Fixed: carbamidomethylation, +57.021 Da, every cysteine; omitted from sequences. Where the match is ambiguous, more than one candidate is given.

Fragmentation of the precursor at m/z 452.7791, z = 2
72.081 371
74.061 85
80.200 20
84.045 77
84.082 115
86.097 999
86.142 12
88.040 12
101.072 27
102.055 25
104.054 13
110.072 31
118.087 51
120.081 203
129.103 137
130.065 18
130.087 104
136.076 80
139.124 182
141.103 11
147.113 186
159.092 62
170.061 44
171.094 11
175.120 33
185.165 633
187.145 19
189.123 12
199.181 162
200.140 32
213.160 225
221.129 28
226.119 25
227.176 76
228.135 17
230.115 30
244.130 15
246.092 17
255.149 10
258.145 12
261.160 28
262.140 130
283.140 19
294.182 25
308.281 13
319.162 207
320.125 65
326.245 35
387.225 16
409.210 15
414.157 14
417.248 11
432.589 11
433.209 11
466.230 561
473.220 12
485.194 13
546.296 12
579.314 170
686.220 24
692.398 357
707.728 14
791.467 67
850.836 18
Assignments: y1 at 147.113, y2 at 262.140, y3 at 319.162, y4 at 466.230, y5 at 579.314, y6 at 692.398, y7 at 791.467, b2 at 213.160, b3 at 326.245, y1-H2O at 129.103, y1-NH3 at 130.087, y2-H2O at 244.130, a2 at 185.165, internal-LI-CO at 199.181, internal-LI at 227.176, internal-IF at 261.160, internal-FGD at 320.125, internal-IFGD at 433.209, V immonium at 72.081, K-NH3 immonium at 84.082, L/I immonium at 86.097, D immonium at 88.040, F immonium at 120.081
Best hit: LVLIFGDK
Probability correct: 0.99
Modifications: none; Elemental formula: C44H73N9O11; Precursor error: +0.8 ppm; Matched intensity: 80%; Bonds covered: 7 of 7; Protein: Nitroreductase family protein (FUT82_08400, A0A0B7H142); Residues: 49-56; Stretches of unproven order: none

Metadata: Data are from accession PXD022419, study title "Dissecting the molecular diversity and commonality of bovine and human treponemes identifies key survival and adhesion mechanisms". Recorded for this sample: organism: Treponema phagedenis; material: cell pellet. For digestion, trypsin was used. These spectra were measured on Q Exactive.